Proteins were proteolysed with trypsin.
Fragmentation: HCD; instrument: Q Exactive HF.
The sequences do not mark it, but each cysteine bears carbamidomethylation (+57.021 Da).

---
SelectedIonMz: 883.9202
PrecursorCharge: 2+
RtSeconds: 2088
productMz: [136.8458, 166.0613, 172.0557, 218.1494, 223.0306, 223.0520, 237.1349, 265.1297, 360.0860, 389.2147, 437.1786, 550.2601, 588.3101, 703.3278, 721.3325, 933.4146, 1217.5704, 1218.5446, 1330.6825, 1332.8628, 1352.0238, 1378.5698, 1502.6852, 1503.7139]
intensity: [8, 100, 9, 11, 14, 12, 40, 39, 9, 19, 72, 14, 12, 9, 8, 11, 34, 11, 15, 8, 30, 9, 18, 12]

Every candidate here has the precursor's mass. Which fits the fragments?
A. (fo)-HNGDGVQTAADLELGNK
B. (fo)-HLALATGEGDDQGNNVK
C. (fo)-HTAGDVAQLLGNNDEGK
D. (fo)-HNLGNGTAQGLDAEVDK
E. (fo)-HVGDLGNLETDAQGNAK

E, which is (fo)-HVGDLGNLETDAQGNAK. Tally of matched b and y ions: 1 for A, 1 for B, 1 for C, 1 for D and 13 for E.

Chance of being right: 85%
Peak assignments: y2 = 218.1494; y4 = 389.2147; y6 = 588.3101; y7 = 703.3278; y9 = 933.4146; y12 = 1217.5704; y13 = 1330.6825; y15 = 1502.6852; b1 = 166.0613; b2 = 265.1297; b4 = 437.1786; b5 = 550.2601; b7 = 721.3325; a2 = 237.1349